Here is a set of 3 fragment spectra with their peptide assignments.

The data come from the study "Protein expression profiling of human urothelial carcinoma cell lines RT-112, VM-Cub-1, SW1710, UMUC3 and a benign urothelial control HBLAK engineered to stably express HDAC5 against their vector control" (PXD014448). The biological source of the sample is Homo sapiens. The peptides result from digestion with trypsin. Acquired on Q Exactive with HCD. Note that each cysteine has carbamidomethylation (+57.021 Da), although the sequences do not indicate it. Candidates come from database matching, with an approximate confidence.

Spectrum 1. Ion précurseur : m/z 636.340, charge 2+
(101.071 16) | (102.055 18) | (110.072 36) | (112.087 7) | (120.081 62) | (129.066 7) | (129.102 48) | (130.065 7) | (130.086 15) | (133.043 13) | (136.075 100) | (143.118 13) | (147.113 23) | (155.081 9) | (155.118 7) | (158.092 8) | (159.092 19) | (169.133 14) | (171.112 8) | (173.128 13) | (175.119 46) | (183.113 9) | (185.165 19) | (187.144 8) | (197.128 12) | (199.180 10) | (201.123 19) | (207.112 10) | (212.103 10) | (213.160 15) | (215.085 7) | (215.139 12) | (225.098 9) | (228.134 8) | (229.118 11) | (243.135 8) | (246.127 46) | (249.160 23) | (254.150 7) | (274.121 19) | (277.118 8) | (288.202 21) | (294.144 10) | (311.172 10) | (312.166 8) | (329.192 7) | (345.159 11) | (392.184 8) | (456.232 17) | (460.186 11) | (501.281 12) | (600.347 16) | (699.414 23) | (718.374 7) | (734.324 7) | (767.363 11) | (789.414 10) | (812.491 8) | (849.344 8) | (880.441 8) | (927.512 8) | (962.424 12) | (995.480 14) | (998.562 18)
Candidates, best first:
#1 CLADIVVATPGR, 0.99
Explained peaks:
ion	m/z
immonium R-NH3	112.087
a1	133.043
y1-NH3	158.092
y1	175.119
a2	246.127
b2	274.121
y3-NH3	312.166
y3	329.192
b3	345.159
b4	460.186
y5	501.281
y6	600.347
y7	699.414
y8	812.491
y10	998.562

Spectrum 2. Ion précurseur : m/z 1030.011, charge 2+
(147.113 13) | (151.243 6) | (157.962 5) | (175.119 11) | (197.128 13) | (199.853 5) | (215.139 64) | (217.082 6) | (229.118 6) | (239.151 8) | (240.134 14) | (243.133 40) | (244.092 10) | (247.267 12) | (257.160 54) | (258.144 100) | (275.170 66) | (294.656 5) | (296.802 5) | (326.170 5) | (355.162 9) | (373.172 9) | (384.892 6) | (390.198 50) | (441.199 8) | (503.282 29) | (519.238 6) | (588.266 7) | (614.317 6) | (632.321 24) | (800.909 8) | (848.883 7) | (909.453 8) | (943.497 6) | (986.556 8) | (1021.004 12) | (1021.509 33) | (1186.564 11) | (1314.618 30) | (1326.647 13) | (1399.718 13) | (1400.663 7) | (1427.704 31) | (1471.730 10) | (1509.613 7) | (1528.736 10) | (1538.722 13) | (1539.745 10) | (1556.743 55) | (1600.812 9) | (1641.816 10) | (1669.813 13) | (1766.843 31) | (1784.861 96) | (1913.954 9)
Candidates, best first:
#1 ELTDEEAERLQLEIDQK, 0.99
Explained peaks:
ion	m/z
y1	147.113
a2	215.139
int TD	217.082
int ID	229.118
b2	243.133
int DQ	244.092
y2-H2O	257.160
y2-NH3	258.144
y2	275.170
b3-H2O	326.170
y3-NH3	373.172
y3	390.198
b4-H2O	441.199
y4	503.282
y5-H2O	614.317
y5	632.321
y13 2+	800.909
y8	986.556
parent-H2O 2+	1021.004
parent-NH3 2+	1021.509
b10	1186.564
b11	1314.618
b12	1427.704
a13	1528.736
b13-H2O	1538.722
b13	1556.743
y13	1600.812
b14	1669.813
b15-H2O	1766.843
b15	1784.861

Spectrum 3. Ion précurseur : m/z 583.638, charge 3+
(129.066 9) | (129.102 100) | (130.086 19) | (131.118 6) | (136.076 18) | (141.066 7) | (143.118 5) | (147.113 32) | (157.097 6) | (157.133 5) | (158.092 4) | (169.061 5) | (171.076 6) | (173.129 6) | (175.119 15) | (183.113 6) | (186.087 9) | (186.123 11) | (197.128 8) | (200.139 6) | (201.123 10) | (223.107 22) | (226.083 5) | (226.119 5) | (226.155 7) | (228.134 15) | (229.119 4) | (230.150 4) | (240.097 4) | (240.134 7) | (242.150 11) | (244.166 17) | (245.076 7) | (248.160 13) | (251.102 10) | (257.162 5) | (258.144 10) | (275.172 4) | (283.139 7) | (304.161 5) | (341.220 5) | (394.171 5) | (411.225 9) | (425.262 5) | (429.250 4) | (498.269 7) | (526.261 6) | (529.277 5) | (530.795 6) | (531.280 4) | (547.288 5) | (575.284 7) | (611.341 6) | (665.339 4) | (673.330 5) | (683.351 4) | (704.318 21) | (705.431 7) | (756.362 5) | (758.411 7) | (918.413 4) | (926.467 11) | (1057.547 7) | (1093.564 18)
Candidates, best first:
#1 AGVENGKPTHFTVYTK, 0.99
Explained peaks:
ion	m/z
b2	129.066
y1-H2O	129.102
y1-NH3	130.086
immonium Y	136.076
y1	147.113
a3	200.139
b3	228.134
y2-H2O	230.150
y2	248.160
y3	411.225
y9 2+	547.288
y5	611.341
int PTHFTV	683.351
y6	758.411
y9	1093.564